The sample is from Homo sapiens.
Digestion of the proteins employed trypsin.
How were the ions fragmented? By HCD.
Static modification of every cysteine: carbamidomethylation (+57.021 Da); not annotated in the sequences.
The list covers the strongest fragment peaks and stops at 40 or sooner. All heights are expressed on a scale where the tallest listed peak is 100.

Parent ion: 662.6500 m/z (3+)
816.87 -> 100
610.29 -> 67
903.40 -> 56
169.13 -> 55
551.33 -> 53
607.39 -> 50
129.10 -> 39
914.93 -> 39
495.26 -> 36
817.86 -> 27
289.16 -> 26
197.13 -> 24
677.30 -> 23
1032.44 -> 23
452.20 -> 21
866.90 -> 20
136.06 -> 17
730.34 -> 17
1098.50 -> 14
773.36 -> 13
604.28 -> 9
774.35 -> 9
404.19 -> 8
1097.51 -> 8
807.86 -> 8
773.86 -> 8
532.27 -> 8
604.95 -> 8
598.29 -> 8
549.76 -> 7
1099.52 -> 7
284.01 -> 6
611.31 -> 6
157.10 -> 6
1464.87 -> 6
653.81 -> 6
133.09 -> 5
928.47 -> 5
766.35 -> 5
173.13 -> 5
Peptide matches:
1. GVPVSGQEAKEPESWDGGR selected as M+1 (high, 90%)
Modifications: none
Calculated mass: 1983.9286 Da
Matched intensity: 60%
Residues whose order the peaks leave open: G1-V2, P3-V4, G6-K10, P12-E13, S14-W15, G17-R19
Peak annotations: 129.10 a2, 157.10 b2, 169.13 internal VP-28, 197.13 internal VP, 289.16 y3, 404.19 y4, 452.20 y8^2+, 598.29 internal PVSGQE, 610.29 y17^3+, 677.30 y6, 773.36 y14^2+, 807.86 y15-18^2+, 816.87 y15^2+, 903.40 y8, 914.93 y17^2+, 1032.44 y9